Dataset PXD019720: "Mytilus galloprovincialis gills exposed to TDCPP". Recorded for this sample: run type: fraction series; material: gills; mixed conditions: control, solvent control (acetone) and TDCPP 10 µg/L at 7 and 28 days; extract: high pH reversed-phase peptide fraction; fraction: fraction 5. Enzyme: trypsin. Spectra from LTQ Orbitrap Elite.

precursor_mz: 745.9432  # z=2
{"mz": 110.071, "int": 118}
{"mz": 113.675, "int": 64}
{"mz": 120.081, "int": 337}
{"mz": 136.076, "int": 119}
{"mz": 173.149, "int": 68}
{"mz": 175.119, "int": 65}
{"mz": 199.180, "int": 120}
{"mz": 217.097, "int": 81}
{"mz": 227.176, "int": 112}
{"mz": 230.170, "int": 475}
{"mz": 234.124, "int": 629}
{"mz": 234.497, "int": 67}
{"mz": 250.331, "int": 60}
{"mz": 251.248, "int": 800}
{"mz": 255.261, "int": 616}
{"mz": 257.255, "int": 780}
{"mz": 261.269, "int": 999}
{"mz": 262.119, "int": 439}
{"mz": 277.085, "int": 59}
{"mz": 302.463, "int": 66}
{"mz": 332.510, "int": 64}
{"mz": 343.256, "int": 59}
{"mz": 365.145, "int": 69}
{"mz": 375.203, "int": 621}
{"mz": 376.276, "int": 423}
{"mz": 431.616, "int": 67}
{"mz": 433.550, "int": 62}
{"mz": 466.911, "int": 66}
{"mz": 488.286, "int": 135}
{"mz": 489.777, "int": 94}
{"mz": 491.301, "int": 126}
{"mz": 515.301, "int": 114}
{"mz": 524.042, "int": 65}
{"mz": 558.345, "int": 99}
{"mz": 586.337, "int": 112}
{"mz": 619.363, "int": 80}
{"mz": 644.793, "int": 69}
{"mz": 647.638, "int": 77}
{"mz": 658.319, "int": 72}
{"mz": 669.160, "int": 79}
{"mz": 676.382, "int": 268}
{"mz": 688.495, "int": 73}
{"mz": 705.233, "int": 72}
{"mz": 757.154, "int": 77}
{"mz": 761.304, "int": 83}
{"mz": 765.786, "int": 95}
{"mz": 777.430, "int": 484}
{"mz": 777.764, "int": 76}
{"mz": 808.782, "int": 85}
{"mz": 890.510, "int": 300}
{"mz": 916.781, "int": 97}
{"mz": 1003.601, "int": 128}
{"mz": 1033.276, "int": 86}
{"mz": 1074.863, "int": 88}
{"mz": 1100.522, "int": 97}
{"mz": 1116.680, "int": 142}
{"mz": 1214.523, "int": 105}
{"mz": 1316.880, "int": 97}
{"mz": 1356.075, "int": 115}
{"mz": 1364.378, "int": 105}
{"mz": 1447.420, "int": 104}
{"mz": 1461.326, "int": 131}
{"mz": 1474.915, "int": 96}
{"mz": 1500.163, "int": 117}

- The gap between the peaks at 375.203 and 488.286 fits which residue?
  The step is 113.083; leucine or isoleucine (L/I) has residue mass 113.084 and matches it.

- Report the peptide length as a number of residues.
  It has 11 residues.

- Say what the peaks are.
  m/z 120.081: immonium F
m/z 230.170: cleaved tag
m/z 234.124: a2
m/z 262.119: b2
m/z 375.203: b3
m/z 376.276: y1
m/z 488.286: b4
m/z 491.301: y2
m/z 619.363: y3
m/z 676.382: y4
m/z 777.430: y5
m/z 890.510: y6
m/z 1003.601: y7
m/z 1116.680: y8

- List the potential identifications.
  NFILLITGQDK(+229.16) [99%]

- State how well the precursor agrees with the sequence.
  theoretical_mz=745.9426; error=+0.8 ppm.

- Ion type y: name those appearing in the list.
  y1, y2, y3, y4, y5, y6, y7 and y8.

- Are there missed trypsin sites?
  No missed sites.